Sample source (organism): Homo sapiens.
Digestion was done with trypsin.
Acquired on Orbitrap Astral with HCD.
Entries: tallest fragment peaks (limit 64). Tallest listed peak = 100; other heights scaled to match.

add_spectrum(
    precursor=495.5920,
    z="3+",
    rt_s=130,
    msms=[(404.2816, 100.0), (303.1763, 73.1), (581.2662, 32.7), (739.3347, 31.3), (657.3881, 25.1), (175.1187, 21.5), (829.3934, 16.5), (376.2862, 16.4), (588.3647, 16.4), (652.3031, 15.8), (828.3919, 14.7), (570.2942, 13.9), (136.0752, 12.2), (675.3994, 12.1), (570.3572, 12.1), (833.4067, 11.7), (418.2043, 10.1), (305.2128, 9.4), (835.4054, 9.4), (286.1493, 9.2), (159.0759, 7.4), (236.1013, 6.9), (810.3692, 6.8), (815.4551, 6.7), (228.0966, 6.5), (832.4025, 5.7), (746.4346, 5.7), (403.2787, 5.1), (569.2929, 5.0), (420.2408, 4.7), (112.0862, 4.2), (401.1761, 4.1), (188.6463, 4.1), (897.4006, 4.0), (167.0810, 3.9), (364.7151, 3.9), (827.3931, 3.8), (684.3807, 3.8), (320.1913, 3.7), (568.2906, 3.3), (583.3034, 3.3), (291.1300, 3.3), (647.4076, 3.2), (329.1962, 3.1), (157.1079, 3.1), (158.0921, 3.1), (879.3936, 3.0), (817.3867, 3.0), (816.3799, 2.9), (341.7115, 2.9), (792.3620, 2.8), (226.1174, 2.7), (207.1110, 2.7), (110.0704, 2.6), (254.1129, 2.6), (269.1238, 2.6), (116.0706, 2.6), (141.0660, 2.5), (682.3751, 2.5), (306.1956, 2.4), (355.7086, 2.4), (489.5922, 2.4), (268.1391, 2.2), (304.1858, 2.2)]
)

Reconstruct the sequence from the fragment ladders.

The precursor has m/z 495.5920 and charge 3+, which gives a neutral mass of 1483.754 Da.

y-ion series, C-terminus onward, starting at 19.018 (water plus a proton):
y1 175.1187: +156.1009 = R
y2 303.1763: +128.0576 = Q
y3 418.2043: +115.0280 = D
y4 581.2662: +163.0619 = Y
y5 652.3031: +71.0369 = A
y6 739.3347: +87.0316 = S
y7 810.3692: +71.0345 = A
y8 897.4006: +87.0314 = S
From the last y ion to the whole peptide (MH+): 587.36 = an unresolved gap

We read the b series from the N-terminus, starting from a proton (1.007):
b1 404.2816: +403.2743 = V with the terminal +304.21
b3 588.3647: +184.0831 = a gap that fits P + S (order open)
b4 675.3994: +87.0347 = S
b5 746.4346: +71.0352 = A

Together the steps give [TMTpro]-V[gap 184.0831]SASAYDQR, with each open stretch written as its mass.

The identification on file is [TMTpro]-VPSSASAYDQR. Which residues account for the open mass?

Gap 184.0831 -> PS (184.085)
Its calculated mass is 1483.759 Da, and the precursor gives 1483.754.

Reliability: 0.99
Annotation:
m/z 175.1187: y1
m/z 303.1763: y2
m/z 418.2043: y3
m/z 581.2662: y4
m/z 652.3031: y5
m/z 739.3347: y6
m/z 810.3692: y7
m/z 897.4006: y8
m/z 404.2816: b1
m/z 588.3647: b3
m/z 675.3994: b4
m/z 746.4346: b5
m/z 157.1079: y1-H2O
m/z 158.0921: y1-NH3
m/z 286.1493: y2-NH3
m/z 401.1761: y3-NH3
m/z 792.3620: y7-H2O
m/z 879.3936: y8-H2O
m/z 570.3572: b3-H2O
m/z 657.3881: b4-H2O
m/z 815.4551: b6-H2O
m/z 376.2862: a1
m/z 647.4076: a4
m/z 489.5922: precursor-H2O+++
m/z 141.0660: int SA-H2O
m/z 159.0759: int SA
m/z 112.0862: R-NH3 immonium
m/z 136.0752: Y immonium
m/z 305.2128: tag ion